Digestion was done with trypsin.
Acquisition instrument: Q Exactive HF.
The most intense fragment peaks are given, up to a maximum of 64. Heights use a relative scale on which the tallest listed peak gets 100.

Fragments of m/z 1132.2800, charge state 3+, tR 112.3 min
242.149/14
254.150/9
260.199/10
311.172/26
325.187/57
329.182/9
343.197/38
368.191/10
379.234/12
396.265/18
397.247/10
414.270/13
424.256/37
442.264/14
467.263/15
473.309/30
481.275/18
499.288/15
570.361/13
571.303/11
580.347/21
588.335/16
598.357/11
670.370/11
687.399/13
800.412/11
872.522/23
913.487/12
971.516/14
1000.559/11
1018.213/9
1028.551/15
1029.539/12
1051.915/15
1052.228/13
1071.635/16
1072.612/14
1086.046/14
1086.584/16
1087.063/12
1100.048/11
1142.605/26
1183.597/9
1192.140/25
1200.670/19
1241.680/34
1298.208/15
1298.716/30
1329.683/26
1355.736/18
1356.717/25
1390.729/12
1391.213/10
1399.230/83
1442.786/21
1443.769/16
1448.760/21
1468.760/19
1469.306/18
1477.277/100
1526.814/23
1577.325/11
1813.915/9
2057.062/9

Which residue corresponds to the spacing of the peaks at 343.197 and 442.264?
The peaks are 99.067 apart, matching valine (V) with residue mass 99.068.

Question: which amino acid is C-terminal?
K, lysine.

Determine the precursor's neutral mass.
The calculation (m/z − 1.00728) × 3 returns 3393.818 Da.

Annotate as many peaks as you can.
260.199	y2
473.309	y4
588.335	y5
687.399	y6
872.522	y8
1000.559	y9
1071.635	y10
1200.670	y11
1329.683	y12
1442.786	y13
1028.551	y18++
1086.046	y19++
1142.605	y20++
1192.140	y21++
1241.680	y22++
1298.208	y23++
1355.736	y24++
1399.230	y25++
1448.760	y26++
1477.277	y27++
1526.814	y28++
1577.325	y29++
242.149	b3
343.197	b4
442.264	b5
499.288	b6
598.357	b7
800.412	b9
913.487	b10
571.303	y5-NH3
670.370	y6-NH3
1390.729	y25-NH3++
1468.760	y27-NH3++
325.187	b4-H2O
424.256	b5-H2O
481.275	b6-H2O
580.347	b7-H2O
414.270	a5
570.361	a7
1298.716	y23++ isotope

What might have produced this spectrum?
AGITVGVSDIVVLDDKQEILEEAQGKVDNVLK, almost certain

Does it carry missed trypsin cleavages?
Yes, 2; the enzyme did not cut after K16 and K26.

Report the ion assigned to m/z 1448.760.
Assignment for m/z 1448.760: y26++, i.e. the last 26 residues (VSDIVVLDDKQEILEEAQGKVDNVLK), charge 2+.

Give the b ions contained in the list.
b3, b4, b5, b6, b7, b9 and b10.